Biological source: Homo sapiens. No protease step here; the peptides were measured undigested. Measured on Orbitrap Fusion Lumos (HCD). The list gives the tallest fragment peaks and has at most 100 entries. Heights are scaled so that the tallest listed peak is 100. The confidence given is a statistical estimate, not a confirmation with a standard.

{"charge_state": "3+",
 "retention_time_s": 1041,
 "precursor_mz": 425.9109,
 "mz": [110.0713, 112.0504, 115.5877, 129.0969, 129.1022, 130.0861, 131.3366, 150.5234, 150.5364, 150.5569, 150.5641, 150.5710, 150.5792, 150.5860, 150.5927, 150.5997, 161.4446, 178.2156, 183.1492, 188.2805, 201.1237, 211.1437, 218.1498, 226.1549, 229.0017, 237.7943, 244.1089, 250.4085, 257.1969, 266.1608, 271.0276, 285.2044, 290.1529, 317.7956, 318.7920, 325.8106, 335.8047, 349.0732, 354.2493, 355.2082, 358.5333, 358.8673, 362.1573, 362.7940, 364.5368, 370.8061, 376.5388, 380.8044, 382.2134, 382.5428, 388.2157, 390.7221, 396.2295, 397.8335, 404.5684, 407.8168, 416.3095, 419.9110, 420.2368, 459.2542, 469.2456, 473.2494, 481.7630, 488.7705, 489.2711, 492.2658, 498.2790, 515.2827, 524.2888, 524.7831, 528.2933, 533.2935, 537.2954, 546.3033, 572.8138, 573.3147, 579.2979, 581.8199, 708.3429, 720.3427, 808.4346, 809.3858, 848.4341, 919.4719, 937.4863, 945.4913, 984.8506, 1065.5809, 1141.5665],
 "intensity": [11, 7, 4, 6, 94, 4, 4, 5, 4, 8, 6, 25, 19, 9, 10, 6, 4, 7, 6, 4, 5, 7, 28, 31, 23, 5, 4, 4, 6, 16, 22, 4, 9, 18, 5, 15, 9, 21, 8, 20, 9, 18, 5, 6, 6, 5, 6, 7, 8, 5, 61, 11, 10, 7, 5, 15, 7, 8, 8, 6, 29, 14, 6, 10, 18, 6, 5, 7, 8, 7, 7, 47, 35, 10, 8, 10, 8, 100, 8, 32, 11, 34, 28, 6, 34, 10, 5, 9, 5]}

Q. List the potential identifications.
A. LPKKTESHHKA (confidence 99%)

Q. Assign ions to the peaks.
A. 110.0713 = immonium H; 183.1492 = a2; 201.1237 = y2-NH3; 211.1437 = b2; 218.1498 = y2; 290.1529 = y5++; 354.2493 = int PKK; 355.2082 = y3; 362.1573 = int SHH; 388.2157 = y10+++; 419.9110 = precursor-H2O+++; 420.2368 = precursor-NH3+++; 469.2456 = y8++; 492.2658 = y4; 524.2888 = y9-H2O++; 524.7831 = y9-NH3++; 533.2935 = y9++; 572.8138 = y10-H2O++; 573.3147 = y10-H2O++ iso1; 579.2979 = y5; 581.8199 = y10++; 708.3429 = y6; 809.3858 = y7; 919.4719 = y8-H2O; 937.4863 = y8; 1065.5809 = y9